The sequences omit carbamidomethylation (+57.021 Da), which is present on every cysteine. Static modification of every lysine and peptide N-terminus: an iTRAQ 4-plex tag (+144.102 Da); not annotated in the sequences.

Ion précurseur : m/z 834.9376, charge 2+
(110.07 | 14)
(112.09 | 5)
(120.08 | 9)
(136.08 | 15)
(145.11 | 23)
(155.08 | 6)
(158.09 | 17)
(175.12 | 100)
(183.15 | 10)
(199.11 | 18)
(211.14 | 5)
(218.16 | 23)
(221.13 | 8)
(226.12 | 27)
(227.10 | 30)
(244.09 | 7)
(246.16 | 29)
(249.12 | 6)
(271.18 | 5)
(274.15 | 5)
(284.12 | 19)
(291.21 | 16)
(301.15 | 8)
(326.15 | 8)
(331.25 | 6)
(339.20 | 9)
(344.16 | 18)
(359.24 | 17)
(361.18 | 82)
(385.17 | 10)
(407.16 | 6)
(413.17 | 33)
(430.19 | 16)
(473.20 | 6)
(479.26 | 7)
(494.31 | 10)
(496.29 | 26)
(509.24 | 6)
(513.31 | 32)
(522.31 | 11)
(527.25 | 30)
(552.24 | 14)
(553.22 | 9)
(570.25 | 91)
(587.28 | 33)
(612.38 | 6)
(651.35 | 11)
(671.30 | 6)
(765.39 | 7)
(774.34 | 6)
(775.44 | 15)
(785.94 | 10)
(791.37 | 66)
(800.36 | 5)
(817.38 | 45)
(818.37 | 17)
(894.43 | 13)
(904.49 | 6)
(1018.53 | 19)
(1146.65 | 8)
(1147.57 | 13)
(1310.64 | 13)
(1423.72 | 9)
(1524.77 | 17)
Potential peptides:
- TLYENEYVPQIR (prob. 0.99)
Elemental formula: C73[13C]3H117N18[15N]O23 | Calculated monoisotopic mass: 1667.8641 Da | Precursor error: -2.1 ppm | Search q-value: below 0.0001 | Protein match: Ppnx protein (4930519F16Rik, Q8K3S1) | Position in protein: 270-281
Fragment assignments:
  175.12 y1
  513.31 y4
  246.16 b1
  496.29 y4-NH3
  218.16 a1
  145.11 cleaved tag
  1018.53 y8
  158.09 y1-NH3
  359.24 b2
  136.08 immonium Y
  775.44 y6
  1310.64 y10
  1147.57 y9
  894.43 b6
  522.31 b3
  651.35 b4
  494.31 a3
  1423.72 y11
  339.20 PQI internal
  765.39 b5
  407.16 YEN internal
  904.49 y7
  612.38 y5
  331.25 a2
  271.18 y2-NH3
  112.09 immonium R-NH3

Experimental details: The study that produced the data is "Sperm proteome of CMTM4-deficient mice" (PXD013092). Species of origin: Mus musculus. Experimental condition: material: sperm; itraq mix: Cmtm4 knockout and wild type. The proteins had been digested by trypsin. For these measurements the instrument was Q Exactive.